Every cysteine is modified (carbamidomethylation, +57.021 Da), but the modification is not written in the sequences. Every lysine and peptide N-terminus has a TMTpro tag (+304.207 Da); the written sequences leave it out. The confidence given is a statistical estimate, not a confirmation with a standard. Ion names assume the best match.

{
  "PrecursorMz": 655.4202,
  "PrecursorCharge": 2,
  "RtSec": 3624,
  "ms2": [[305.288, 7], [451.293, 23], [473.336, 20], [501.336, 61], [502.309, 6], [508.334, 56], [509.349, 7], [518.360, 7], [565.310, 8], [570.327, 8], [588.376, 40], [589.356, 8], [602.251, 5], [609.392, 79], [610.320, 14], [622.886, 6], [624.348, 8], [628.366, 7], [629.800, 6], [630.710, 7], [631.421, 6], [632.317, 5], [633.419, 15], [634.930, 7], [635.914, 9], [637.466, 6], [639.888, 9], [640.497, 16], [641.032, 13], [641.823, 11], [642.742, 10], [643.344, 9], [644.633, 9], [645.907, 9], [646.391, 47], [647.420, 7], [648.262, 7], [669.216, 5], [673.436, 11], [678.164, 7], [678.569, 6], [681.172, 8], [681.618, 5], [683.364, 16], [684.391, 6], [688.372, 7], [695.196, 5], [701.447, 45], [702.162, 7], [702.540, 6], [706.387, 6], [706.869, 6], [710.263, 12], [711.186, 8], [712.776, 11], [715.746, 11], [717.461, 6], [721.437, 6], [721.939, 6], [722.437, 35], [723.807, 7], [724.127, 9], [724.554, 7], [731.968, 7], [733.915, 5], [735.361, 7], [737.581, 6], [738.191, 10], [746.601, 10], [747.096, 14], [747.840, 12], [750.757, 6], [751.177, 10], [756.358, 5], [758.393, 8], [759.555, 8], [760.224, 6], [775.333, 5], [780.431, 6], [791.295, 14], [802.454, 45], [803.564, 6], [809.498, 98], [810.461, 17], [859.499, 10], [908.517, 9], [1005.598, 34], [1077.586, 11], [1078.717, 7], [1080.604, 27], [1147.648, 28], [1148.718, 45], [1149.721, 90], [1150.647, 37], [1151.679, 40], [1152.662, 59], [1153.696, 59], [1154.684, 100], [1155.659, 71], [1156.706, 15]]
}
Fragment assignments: 508.334 (y2 +GK); 609.392 (y3 +T); 809.498 (y5 +SL); 501.336 (b2 +PV); 588.376 (b3 +S); 701.447 (b4 +L); 859.499 (b6 +TG); 473.336 (a2); 646.391 (parent-H2O++)
Candidate peptides:
- PVSLTGK 99%
Modifications: only the fixed ones | Elemental formula: C47[13C]14H106N10[15N]4O16 | Calculated mass: 1308.8262 Da | Matched intensity: 25% | Measured neutral mass: 1308.826 Da | Order not fixed by the main ion series: P1-V2

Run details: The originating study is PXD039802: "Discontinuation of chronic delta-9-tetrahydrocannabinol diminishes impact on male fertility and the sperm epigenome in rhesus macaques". Organism of origin: Macaca mulatta. Conditions of this sample: run type: fraction series; material: seminal fluid; mixed conditions: pre-THC, moderate THC, heavy THC and post-discontinuation samples plus pooled reference. Cleavage enzyme: trypsin. Instrument | Orbitrap Fusion.